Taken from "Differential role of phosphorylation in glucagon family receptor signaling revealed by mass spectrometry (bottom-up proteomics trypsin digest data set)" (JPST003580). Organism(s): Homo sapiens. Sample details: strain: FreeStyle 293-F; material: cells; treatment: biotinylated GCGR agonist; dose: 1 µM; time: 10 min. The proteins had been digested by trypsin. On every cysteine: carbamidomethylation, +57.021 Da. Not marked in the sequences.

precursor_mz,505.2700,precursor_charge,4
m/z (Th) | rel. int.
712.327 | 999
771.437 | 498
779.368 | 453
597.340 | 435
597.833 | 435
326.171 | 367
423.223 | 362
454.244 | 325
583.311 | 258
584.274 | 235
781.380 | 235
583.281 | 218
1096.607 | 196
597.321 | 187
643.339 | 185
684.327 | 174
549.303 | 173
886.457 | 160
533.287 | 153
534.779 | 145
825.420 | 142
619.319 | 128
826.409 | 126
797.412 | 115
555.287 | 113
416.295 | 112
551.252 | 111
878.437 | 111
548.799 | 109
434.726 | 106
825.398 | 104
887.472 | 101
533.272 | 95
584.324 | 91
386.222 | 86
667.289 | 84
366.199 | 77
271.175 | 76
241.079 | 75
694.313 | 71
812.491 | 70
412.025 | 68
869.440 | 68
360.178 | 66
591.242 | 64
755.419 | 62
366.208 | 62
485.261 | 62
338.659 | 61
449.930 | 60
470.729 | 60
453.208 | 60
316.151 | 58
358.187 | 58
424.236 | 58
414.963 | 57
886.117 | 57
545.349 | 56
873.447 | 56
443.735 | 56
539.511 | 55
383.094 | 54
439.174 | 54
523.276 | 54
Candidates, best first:
1) RAPEEELPPLDPEEIRK: 99%
Molecular formula: C88H144N24O30 | Theoretical neutral mass: 2017.0480 Da | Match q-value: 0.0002 | Protein: Ribonucleoprotein PTB-binding 1 (RAVER1, Q8IY67) | Residues: 30-46 | Observed mass: 2017.051 Da
Fragment assignments: 326.171 internal PLD, 366.208 y9^3+, 386.222 y6^2+, 416.295 y3, 423.223 internal PPLD, 434.726 y7-H2O^2+, 443.735 y7^2+, 454.244 b4, 545.349 y4, 548.799 y9^2+, 555.287 a5, 583.281 b5, 597.321 y10^2+, 684.327 a6, 694.313 b6-H2O, 712.327 b6, 771.437 y6, 797.412 a7, 825.420 b7, 869.440 y7-NH3, 886.457 y7, 1096.607 y9